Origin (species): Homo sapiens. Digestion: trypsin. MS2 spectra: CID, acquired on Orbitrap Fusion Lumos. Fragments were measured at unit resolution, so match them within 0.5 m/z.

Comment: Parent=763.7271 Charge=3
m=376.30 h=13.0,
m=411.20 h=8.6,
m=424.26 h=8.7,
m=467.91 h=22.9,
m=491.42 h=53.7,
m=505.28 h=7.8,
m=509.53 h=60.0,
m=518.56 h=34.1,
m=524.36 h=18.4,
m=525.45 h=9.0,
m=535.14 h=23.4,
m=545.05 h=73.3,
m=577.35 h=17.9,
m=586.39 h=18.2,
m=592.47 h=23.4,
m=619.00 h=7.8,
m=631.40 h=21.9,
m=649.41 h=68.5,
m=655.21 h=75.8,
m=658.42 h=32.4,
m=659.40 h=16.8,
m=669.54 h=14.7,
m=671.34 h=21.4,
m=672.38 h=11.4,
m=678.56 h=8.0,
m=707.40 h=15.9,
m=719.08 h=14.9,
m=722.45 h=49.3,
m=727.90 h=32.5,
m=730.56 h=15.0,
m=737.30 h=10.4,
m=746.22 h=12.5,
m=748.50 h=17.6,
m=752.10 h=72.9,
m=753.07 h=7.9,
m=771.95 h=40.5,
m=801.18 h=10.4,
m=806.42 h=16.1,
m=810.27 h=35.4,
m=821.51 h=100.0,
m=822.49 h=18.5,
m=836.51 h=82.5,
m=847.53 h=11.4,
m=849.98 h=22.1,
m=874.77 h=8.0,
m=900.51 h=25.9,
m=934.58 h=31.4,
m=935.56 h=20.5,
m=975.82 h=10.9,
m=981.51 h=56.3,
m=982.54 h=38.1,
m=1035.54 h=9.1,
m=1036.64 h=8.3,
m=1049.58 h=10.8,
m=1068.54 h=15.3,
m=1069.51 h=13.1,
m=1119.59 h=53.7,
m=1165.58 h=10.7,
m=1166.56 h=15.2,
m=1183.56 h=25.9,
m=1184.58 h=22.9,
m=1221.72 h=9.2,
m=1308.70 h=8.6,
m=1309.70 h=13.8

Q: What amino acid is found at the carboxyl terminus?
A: R = arginine.

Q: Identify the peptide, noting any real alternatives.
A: [+229.1629]-DSIIYLTADSPNVM[+15.9949]TTFR [confident]

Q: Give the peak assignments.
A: b5 at 821.51 | b10++ at 655.21 | y8 at 981.51 | y8++ at 491.42 | y8 13C at 982.54 | b13++ at 810.27 | b4 at 658.42 | b6 at 934.58 | y10 at 1183.56 | y10++ at 592.47 | y10 13C at 1184.58 | y5 at 671.34 | b6 13C at 935.56 | b5 13C at 822.49 | y4 at 524.36 | b4 13C at 659.40 | y9 at 1068.54 | y10-NH3 at 1166.56 | y9 13C at 1069.51 | y5 13C at 672.38 | y10-H2O at 1165.58 | b13-H2O++ at 801.18 | b9 at 1221.72 | b7 at 1035.54 | b10 at 1308.70 | y12++ at 678.56 | y11-H2O++ at 619.00

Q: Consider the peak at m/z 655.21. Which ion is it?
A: Assignment for m/z 655.21: b10++, i.e. the first 10 residues (DSIIYLTADS), charge 2+.